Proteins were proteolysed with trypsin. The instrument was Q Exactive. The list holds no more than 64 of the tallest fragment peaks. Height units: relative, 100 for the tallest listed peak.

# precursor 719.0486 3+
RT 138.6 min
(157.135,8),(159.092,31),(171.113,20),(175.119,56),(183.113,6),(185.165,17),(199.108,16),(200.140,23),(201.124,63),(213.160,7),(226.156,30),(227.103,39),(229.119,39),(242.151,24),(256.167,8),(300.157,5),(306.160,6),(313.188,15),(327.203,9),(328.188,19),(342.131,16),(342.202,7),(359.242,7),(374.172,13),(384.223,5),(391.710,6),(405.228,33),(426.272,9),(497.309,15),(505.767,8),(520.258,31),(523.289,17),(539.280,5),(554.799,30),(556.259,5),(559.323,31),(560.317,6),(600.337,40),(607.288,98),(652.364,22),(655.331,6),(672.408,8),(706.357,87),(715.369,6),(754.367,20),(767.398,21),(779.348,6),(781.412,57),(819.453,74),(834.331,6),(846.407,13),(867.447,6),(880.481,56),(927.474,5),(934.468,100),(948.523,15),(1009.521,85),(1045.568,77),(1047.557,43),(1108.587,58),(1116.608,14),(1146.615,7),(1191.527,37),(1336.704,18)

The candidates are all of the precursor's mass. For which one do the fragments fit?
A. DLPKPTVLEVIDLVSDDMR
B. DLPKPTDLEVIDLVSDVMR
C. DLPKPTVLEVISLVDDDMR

Pick B, DLPKPTDLEVIDLVSDVMR. The b and y ion matches total 4 for A, 17 for B and 4 for C.

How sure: 99%
Peak assignments: 171.113 (internal-PT-CO), 175.119 (y1), 185.165 (internal-VI-CO), 199.108 (internal-PT), 201.124 (a2), 213.160 (internal-VI), 226.156 (internal-PK), 229.119 (b2), 306.160 (y2), 327.203 (internal-KPT), 328.188 (internal-VID), 342.202 (internal-LEV), 405.228 (y3), 520.258 (y4), 539.280 (internal-PKPTD), 554.799 (b10^2), 556.259 (internal-PTDLE), 607.288 (y5), 652.364 (b6), 655.331 (internal-PTDLEV), 706.357 (y6), 767.398 (b7), 867.447 (b16-NH3^2), 880.481 (b8), 934.468 (y8), 1009.521 (b9), 1047.557 (y9), 1108.587 (b10), 1146.615 (y10), 1336.704 (b12)